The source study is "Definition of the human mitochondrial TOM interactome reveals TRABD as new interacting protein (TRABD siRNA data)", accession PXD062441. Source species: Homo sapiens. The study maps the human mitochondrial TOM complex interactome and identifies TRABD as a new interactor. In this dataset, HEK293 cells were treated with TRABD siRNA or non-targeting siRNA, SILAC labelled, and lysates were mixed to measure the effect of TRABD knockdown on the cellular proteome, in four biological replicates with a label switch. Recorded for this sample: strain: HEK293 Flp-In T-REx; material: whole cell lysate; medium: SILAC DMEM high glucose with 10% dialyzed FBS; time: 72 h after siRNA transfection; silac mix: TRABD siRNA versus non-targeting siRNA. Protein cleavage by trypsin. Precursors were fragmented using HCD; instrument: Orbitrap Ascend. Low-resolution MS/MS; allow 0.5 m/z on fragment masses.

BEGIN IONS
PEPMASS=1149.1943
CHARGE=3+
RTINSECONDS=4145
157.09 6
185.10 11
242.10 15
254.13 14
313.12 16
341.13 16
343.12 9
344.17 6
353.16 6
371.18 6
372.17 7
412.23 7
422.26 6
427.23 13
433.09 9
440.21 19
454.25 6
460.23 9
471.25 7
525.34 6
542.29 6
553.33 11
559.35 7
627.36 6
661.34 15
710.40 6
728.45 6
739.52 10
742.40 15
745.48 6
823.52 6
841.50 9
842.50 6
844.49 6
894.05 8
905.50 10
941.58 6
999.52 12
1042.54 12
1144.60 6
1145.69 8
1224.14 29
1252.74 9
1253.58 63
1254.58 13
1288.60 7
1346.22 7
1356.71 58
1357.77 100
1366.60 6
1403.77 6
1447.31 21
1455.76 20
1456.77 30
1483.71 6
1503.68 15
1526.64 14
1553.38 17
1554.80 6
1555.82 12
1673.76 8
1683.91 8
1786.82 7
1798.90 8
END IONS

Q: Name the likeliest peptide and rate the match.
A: SPGVVISDDEPGYDLDLFC[Carbamidomethyl]IPNHYAEDLER[Label:13C(6)15N(4)], probability 99%

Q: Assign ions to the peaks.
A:
427.23,y(3)+
542.29,y(4)+
742.40,y(6)+
372.17,y(6)++
905.50,y(7)+
1042.54,y(8)+
1253.58,y(10)+
627.36,y(10)++
1366.60,y(11)+
1526.64,y(12)+
1673.76,y(13)+
1786.82,y(14)+
894.05,y(14)++
1224.14,y(20)++
1346.22,y(22)++
1403.77,y(23)++
1447.31,y(24)++
1503.68,y(25)++
1553.38,y(26)++
242.10,b(3)+
341.13,b(4)+
440.21,b(5)+
553.33,b(6)+
999.52,b(10)+
1145.69,b(21)++
422.26,b(5)-H2O+
157.09,a(2)+
313.12,a(4)+
412.23,a(5)+
185.10,y(1)+ or b(2)+
1254.58,y(10)+ isotope

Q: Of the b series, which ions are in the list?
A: b3, b4, b5, b6, b10 and b21.